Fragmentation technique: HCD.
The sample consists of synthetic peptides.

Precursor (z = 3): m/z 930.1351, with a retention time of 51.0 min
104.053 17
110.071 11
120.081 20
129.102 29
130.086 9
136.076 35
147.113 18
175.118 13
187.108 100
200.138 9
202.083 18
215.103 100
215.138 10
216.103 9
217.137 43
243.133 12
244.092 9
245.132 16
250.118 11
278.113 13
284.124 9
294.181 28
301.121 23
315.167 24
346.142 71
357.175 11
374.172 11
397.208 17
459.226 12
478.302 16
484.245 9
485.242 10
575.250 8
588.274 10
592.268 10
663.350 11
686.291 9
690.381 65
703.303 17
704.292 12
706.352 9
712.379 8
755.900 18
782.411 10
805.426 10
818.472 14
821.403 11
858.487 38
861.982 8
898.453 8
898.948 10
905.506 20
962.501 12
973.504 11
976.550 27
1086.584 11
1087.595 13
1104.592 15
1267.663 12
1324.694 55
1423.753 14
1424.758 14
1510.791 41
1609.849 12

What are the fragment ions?
y1+ +K = 147.113 | y2+ +F = 294.181 | y4+ +AL = 478.302 | y6+ +PD = 690.381 | y7+ +K = 818.472 | y8+ +S = 905.506 | y9+ +A = 976.550 | y10+ +Q = 1104.592 | y11+ +Y = 1267.663 | y12+ +G = 1324.694 | y13+ +V = 1423.753 | y13++ = 712.379 | y14+ +S = 1510.791 | y14++ = 755.900 | y15+ +V = 1609.849 | y15++ = 805.426 | y16++ +L = 861.982 | y18++ +SN = 962.501 | b2+ +DV = 215.103 | b3+ +M = 346.142 | b4+ +L = 459.226 | b5+ +E = 588.274 | y1-H2O+ = 129.102 | y1-NH3+ = 130.086 | y10-H2O+ = 1086.584 | y10-NH3+ = 1087.595 | a2+ = 187.108 | internal-SN = 202.083 | internal-LE-CO = 215.138 | internal-ML-CO = 217.137 | internal-LE = 243.133 | internal-EN = 244.092 | internal-ML = 245.132 | internal-NY-CO = 250.118 | internal-NY = 278.113 | internal-PDA = 284.124 | internal-SNL = 315.167 | internal-LEN = 357.175 | internal-MLE = 374.172 | internal-PDAL = 397.208 | Imm-M = 104.053 | Imm-F = 120.081 | Imm-Y = 136.076 | b2+ isotope = 216.103 | y13+ isotope = 1424.758

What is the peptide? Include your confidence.
DVMLENYSNLVSVGYQASKPDALFK
Probability: 0.99
Could also be: none found

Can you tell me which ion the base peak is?
The peak at m/z 215.103 is the ion b2+, which here means the first 2 residues (DV), charge 1+.

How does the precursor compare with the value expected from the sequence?
The m/z should be 930.1336 in theory, so the error is +1.6 ppm.